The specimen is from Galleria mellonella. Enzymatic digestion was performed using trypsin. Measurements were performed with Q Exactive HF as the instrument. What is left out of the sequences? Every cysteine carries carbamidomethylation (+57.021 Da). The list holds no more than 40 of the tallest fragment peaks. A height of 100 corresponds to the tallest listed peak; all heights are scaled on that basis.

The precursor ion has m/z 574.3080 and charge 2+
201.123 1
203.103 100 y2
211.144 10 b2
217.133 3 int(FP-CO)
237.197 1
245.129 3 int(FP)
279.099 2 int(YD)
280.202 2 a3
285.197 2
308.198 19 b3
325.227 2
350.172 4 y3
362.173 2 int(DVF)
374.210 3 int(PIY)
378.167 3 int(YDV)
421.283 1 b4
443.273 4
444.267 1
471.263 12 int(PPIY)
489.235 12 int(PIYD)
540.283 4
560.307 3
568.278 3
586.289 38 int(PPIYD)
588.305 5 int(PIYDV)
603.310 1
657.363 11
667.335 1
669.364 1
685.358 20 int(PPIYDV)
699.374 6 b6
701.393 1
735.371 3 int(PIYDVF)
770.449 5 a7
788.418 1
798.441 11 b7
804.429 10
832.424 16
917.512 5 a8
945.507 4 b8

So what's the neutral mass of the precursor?
1146.601 Da = 2 × (m/z − 1.00728).

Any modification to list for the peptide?
No modifications to list.

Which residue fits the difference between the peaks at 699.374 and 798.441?
The gap equals 99.067 and corresponds to valine (V), which has a residue mass of 99.068.

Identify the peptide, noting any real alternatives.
{"IPPIYDVFPS": "99%"}

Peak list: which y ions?
y2 and y3.

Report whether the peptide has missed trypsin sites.
No missed sites.

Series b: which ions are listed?
b2, b3, b4, b6, b7 and b8.

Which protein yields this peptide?
Acidic juvenile hormone-suppressible protein 1 (LOC113516266, A0ABM3N002), residues 158 to 167 (shared; other genes: 1).